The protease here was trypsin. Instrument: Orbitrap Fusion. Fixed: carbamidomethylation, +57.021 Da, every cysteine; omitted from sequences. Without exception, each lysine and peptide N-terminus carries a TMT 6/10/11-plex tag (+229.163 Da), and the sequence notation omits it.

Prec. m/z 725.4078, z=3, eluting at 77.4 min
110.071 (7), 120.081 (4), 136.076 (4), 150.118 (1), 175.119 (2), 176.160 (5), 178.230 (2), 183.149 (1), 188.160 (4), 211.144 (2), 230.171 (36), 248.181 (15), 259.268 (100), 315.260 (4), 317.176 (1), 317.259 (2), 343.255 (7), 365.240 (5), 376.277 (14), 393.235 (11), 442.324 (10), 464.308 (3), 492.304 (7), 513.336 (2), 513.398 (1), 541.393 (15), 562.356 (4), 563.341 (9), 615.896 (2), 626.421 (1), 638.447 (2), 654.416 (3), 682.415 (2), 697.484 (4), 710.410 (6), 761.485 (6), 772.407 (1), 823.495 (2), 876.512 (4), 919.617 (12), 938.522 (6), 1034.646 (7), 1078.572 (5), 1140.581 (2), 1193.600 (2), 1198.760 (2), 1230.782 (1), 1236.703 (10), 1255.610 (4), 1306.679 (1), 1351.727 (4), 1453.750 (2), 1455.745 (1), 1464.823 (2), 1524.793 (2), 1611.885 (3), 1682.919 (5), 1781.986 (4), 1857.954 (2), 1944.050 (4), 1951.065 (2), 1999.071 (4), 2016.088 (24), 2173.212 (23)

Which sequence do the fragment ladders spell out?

A neutral mass of 2173.202 Da follows from the precursor at m/z 725.4078 with charge 3+.

Stepping through the y ions from the C-terminus, beginning from water plus a proton (19.018):
y1 376.277: +357.259 = K(+229.16)
y2 562.356: +186.079 = W
y3 919.617: +357.261 = K(+229.16)
y4 1034.646: +115.029 = D
y6 1236.703: +202.057 = a mass that would fit D + S
y7 1351.727: +115.024 = D
y8 1464.823: +113.096 = L/I
y9 1611.885: +147.062 = F
y10 1682.919: +71.034 = A
y11 1781.986: +99.067 = V
MH+ - last y ion: 392.22 = Y with the terminal +229.16

b ions read from the N-terminal end; the starting point is a proton (1.007):
b1 393.235: +392.228 = Y with the terminal +229.16
b2 492.304: +99.069 = V
b3 563.341: +71.037 = A
b4 710.410: +147.069 = F
b5 823.495: +113.085 = L/I
b6 938.522: +115.027 = D
b8 1140.581: +202.059 = a mass that would fit A + M, or D + S
b9 1255.610: +115.029 = D
Interval from the last b ion to the full peptide (MH+ less H2O): 900.59 = a gap that this step does not resolve

The steps fix YVAFLD[202.059]DKWK, where a mass stands for residues that they leave open. Leu and Ile weigh the same, so both are written L.

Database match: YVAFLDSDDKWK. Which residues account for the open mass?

The gap of 202.059 is SD, calculated 202.059.
Total: 2173.203 Da calculated, 2173.202 Da from the precursor.

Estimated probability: 99%
Annotated peaks: 376.277: y1 +K, 562.356: y2 +W, 919.617: y3 +K, 1034.646: y4 +D, 1236.703: y6 +SD, 1351.727: y7 +D, 1464.823: y8 +L, 1611.885: y9 +F, 1682.919: y10 +A, 1781.986: y11 +V, 393.235: b1 +Y, 492.304: b2 +V, 563.341: b3 +A, 710.410: b4 +F, 823.495: b5 +L, 938.522: b6 +D, 1140.581: b8 +SD, 1255.610: b9 +D, 365.240: a1, 464.308: a2, 682.415: a4, 120.081: F immonium, 136.076: Y immonium, 230.171: cleaved tag